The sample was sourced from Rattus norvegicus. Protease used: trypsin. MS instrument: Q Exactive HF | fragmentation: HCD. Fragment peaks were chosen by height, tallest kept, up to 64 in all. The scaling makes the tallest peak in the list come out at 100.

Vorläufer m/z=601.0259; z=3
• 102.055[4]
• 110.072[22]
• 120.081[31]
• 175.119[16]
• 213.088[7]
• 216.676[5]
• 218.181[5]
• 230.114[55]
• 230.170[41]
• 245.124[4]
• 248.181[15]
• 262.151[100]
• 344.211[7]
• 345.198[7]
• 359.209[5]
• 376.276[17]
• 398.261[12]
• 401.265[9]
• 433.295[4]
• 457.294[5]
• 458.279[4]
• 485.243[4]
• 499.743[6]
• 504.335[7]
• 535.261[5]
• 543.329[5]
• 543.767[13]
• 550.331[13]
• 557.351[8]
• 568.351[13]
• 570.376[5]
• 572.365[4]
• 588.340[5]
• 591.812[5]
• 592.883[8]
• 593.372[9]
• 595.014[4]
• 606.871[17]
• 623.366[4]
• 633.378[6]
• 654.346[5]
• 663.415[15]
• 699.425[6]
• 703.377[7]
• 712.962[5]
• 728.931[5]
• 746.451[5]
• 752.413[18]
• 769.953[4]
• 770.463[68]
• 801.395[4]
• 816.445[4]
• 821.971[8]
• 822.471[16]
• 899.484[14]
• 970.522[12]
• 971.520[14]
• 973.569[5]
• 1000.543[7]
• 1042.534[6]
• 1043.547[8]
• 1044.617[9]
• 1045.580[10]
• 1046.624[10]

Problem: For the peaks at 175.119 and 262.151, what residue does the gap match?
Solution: The gap is 87.032, which matches serine (S), residue mass 87.032.

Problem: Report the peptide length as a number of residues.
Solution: Peptide length = 12 residues.

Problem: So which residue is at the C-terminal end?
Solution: The residue is arginine (R).

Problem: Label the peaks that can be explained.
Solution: y1 +R 175.119 | y2 +S 262.151 | y9 1000.543 | y11^2 +VK(tmt) 728.931 | b1 +(tmt)-D 345.198 | b3^2 +VK(tmt) 401.265 | b6^2 +PSN 550.331 | b7^2 +I 606.871 | b8^2 +L 663.415 | b10^2 +VN(deam) 770.463 | y2-17 245.124 | y4-17^2 230.114 | parent-18^3 595.014 | whole tag 230.170

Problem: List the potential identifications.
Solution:
* (tmt)-DVK(tmt)PSNILVN(deam)SR - firm, 99%

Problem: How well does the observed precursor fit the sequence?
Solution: The error is +2.6 ppm relative to the theoretical m/z of 601.0243.

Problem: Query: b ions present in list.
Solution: b1, b3, b6, b7, b8 and b10.

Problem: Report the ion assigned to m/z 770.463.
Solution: You are looking at b10^2 at m/z 770.463, which corresponds to the first 10 residues (DVKPSNILVN), charge 2+.